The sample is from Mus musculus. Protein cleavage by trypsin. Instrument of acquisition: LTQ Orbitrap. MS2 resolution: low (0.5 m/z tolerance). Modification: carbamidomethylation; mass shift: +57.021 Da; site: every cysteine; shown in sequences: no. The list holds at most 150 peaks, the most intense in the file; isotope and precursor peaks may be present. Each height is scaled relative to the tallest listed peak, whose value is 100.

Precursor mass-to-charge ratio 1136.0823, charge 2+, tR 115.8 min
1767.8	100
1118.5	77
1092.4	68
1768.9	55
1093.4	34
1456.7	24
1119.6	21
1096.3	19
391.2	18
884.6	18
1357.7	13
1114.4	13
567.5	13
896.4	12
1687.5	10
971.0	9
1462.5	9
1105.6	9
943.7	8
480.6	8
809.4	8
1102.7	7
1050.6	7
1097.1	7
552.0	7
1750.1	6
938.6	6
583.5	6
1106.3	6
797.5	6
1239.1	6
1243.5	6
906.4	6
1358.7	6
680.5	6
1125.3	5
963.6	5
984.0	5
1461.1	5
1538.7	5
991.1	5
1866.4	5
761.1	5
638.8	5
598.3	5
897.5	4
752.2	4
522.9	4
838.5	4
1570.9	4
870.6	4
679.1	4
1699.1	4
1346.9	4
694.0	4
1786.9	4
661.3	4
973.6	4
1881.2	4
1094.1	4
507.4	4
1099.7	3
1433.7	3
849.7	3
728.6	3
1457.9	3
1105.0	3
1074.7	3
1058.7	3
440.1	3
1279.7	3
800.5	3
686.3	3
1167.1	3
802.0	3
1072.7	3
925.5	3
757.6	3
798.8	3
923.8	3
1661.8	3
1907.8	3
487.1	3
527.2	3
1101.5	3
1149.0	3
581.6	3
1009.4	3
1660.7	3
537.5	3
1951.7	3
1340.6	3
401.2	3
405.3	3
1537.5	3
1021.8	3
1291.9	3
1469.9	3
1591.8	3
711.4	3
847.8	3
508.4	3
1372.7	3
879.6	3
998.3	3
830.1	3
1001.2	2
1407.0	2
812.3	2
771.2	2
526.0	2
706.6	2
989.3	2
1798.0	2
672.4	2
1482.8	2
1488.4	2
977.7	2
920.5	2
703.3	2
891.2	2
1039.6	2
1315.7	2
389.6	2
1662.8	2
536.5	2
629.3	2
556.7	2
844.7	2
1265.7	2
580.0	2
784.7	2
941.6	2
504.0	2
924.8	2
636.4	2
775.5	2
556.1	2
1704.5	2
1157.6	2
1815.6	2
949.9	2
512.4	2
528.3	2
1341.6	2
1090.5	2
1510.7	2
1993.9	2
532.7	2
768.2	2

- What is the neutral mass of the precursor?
  It is 2270.150 Da, since (m/z − 1.00728) × 2 gives that value.

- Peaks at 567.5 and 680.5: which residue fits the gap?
  With a residue mass of 113.1, leucine or isoleucine (L/I) matches the gap of 113.0.

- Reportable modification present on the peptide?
  Yes, it carries a heavy SILAC label on R20.

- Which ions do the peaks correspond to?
  - y5, 567.5
- y6, 680.5
- y7, 809.4
- y8, 938.6
- y9, 1009.4
- y10, 1096.3
- y11, 1243.5
- y12, 1357.7
- y13, 1456.7
- y16, 1767.8
- y16^2+, 884.6
- b3, 391.2
- b13, 1462.5
- b14, 1591.8
- y8-18, 920.5
- y12-17, 1340.6
- b7-18, 797.5
- b8-18, 896.4
- b10-18, 1157.6
- b12-18, 1315.7
- y12-17 iso1, 1341.6
- y12 iso1, 1358.7
- y16 iso1, 1768.9

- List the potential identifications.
  ENFIPTIVNFSAEEISDAIR[Label:13C(6)] (99%)

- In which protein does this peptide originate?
  Cytoplasmic dynein 1 heavy chain 1 (Dync1h1, Q9JHU4), residues 3343 to 3362.

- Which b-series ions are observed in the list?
  b3, b13 and b14.